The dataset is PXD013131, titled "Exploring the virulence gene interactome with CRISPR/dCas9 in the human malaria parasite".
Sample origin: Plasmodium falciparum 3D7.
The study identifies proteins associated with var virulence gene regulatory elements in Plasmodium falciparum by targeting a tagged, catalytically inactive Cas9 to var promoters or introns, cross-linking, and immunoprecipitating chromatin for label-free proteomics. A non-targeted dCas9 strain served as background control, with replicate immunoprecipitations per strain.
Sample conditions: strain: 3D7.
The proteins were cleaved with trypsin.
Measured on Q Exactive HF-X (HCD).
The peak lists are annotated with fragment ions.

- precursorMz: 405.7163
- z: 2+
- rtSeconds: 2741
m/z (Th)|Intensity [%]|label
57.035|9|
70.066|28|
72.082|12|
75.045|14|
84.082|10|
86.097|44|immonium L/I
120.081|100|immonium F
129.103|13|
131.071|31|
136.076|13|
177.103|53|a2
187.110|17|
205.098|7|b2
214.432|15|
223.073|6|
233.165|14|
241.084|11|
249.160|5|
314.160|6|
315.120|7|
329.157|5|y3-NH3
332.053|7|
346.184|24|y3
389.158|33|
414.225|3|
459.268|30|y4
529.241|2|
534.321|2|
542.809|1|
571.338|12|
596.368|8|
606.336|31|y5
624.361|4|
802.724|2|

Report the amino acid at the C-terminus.
The residue is arginine (R).

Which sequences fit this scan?
GFFINGR [highly likely]

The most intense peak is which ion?
Peak at m/z 120.081, assigned immonium F: the immonium ion of phenylalanine.

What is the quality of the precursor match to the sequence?
Calculated m/z: 405.7165; error: -0.5 ppm.

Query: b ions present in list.
b2.

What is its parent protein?
Gametocytogenesis-implicated protein (PF3D7_0935600, Q8I2G4), residues 166 to 172.